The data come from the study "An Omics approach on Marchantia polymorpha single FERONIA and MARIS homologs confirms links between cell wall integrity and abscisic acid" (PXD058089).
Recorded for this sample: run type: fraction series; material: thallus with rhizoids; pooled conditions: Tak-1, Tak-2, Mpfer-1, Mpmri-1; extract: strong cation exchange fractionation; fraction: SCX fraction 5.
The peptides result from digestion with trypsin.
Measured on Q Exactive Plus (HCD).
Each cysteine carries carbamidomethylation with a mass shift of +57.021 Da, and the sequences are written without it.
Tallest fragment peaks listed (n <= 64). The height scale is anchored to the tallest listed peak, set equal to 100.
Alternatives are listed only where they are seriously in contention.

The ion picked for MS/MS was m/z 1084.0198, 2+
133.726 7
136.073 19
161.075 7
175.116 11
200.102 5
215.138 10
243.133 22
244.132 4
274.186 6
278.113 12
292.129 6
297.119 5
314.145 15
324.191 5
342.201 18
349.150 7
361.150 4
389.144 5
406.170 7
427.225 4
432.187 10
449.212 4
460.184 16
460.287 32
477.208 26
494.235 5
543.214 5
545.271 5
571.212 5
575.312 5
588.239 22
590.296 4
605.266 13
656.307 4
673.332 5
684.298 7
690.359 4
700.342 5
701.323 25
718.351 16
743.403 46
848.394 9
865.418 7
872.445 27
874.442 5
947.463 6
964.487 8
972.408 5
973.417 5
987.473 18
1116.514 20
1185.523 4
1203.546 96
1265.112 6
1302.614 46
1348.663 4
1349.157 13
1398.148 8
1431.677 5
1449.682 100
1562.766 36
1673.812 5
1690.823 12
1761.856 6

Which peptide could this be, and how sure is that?
1. GAYNAQIFVSEDEPADSVVR [0.99]

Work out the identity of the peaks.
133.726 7 unknown
136.073 19 Y immonium
161.075 7 unknown
175.116 11 unknown
200.102 5 internal AQ
215.138 10 unknown
243.133 22 unknown
244.132 4 unknown
274.186 6 y2
278.113 12 internal YN
292.129 6 b3
297.119 5 unknown
314.145 15 internal NAQ
324.191 5 unknown
342.201 18 unknown
349.150 7 internal AYN
361.150 4 unknown
389.144 5 b4-NH3
406.170 7 b4
427.225 4 unknown
432.187 10 unknown
449.212 4 a5
460.184 16 b5-NH3
460.287 32 y4
477.208 26 b5
494.235 5 unknown
543.214 5 unknown
545.271 5 unknown
571.212 5 unknown
575.312 5 y5
588.239 22 b6-NH3
590.296 4 unknown
605.266 13 b6
656.307 4 unknown
673.332 5 unknown
684.298 7 unknown
690.359 4 a7
700.342 5 b7-H2O
701.323 25 b7-NH3
718.351 16 b7
743.403 46 y7
848.394 9 b8-NH3
865.418 7 b8
872.445 27 y8
874.442 5 unknown
947.463 6 b9-NH3
964.487 8 b9
972.408 5 unknown
973.417 5 unknown
987.473 18 y9
1116.514 20 y10
1185.523 4 unknown
1203.546 96 y11
1265.112 6 unknown
1302.614 46 y12
1348.663 4 unknown
1349.157 13 unknown
1398.148 8 unknown
1431.677 5 y13-H2O
1449.682 100 y13
1562.766 36 y14
1673.812 5 unknown
1690.823 12 y15
1761.856 6 y16

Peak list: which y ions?
y2, y4, y5, y7, y8, y9, y10, y11, y12, y13, y14, y15 and y16.

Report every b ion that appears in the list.
b3, b4, b5, b6, b7, b8 and b9.

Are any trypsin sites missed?
Missed sites: 0.

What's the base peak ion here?
m/z: 1449.682 | Ion: y13 | Description: the last 13 residues (FVSEDEPADSVVR), charge 1+